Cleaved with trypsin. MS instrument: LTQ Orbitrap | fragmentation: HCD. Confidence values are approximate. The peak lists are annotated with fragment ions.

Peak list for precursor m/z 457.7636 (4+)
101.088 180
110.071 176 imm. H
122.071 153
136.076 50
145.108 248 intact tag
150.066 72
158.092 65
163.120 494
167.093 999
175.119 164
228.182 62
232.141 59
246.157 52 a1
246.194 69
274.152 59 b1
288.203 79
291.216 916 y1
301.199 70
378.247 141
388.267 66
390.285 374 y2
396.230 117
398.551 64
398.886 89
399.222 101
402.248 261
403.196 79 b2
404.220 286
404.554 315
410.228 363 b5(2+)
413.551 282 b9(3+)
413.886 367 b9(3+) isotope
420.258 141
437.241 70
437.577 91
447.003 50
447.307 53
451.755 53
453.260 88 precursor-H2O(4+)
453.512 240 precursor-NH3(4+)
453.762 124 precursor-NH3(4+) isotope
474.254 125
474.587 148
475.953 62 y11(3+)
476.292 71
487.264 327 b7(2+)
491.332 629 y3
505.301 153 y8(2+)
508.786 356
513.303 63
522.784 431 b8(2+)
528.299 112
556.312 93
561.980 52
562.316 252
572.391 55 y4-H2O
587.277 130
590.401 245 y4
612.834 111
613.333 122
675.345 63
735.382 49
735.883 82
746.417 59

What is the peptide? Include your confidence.
- [iTRAQ4plex]-EESGK[iTRAQ4plex]PGAH[Carbamidomethyl]VTVK[iTRAQ4plex]	90%

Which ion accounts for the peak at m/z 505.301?
That's y8(2+) at m/z 505.301, in other words the last 8 residues (PGAHVTVK), charge 2+.